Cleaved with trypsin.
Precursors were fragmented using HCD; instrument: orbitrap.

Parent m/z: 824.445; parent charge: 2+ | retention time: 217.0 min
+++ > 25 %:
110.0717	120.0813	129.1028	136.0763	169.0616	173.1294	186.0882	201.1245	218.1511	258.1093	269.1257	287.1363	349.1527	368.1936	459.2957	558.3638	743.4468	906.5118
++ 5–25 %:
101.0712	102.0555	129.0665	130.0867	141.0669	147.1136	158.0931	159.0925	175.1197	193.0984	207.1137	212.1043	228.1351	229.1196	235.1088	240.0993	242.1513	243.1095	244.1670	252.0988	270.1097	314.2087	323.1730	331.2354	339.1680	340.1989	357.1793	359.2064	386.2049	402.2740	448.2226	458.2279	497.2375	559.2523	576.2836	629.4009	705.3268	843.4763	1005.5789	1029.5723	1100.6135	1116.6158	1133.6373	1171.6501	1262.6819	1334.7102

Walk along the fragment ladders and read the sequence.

Precursor at m/z 824.445 and 2+, hence neutral mass 1646.875 Da.

Beginning at water plus a proton (19.018), read the y ions from the C-terminus:
y1 147.1136: +128.0958 = K
y2 218.1511: +71.0375 = A
y3 331.2354: +113.0843 = L/I
y4 402.2740: +71.0386 = A
y5 459.2957: +57.0217 = G
y6 558.3638: +99.0681 = V
y7 629.4009: +71.0371 = A
y8 743.4468: +114.0459 = N
y9 906.5118: +163.0650 = Y
y10 1005.5789: +99.0671 = V
y11 1133.6373: +128.0584 = Q
y12 1262.6819: +129.0446 = E
Last y ion to whole peptide (MH+): 385.20 = residues not identified by this step

We read the b series from the N-terminus, starting from a proton (1.007):
b2 186.0882: +185.0809 = a gap consistent with A + N, or G + Q
b3 287.1363: +101.0481 = T
b4 386.2049: +99.0686 = V

So far the sequence reads (185.0809 Da)TVEQVYNAVGALAK, with masses in place of the unread parts. Each L may be isoleucine.

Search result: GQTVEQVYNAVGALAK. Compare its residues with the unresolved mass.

- GQ: calculated 185.080, observed 185.0809
Peptide mass: 1646.863 Da (calculated).

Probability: 0.99
Peak labels:
m/z 186.0882: b2
m/z 269.1257: b3-H2O
m/z 287.1363: b3
m/z 459.2957: y5
m/z 906.5118: y9
m/z 136.0763: imm Y
m/z 201.1245: y2-NH3
m/z 258.1093: internal EQ
m/z 129.1028: y1-H2O
m/z 558.3638: y6
m/z 169.0616: b2-NH3
m/z 218.1511: y2
m/z 349.1527: internal YNA
m/z 743.4468: y8
m/z 368.1936: b4-H2O
m/z 1262.6819: y12
m/z 147.1136: y1
m/z 1005.5789: y10
m/z 101.0712: imm Q
m/z 357.1793: internal VEQ
m/z 629.4009: y7
m/z 129.0665: internal GA
m/z 270.1097: b3-NH3
m/z 1133.6373: y11
m/z 331.2354: y3
m/z 402.2740: y4
m/z 240.0993: internal EQ-H2O
m/z 339.1680: internal VEQ-H2O
m/z 242.1513: internal GAL
m/z 314.2087: y3-NH3
m/z 229.1196: internal VE
m/z 228.1351: internal QV
m/z 130.0867: y1-NH3
m/z 497.2375: b5-H2O
m/z 448.2226: internal VYNA
m/z 1116.6158: y11-NH3
m/z 458.2279: internal QTVE
m/z 102.0555: imm E
m/z 386.2049: b4
m/z 158.0931: a2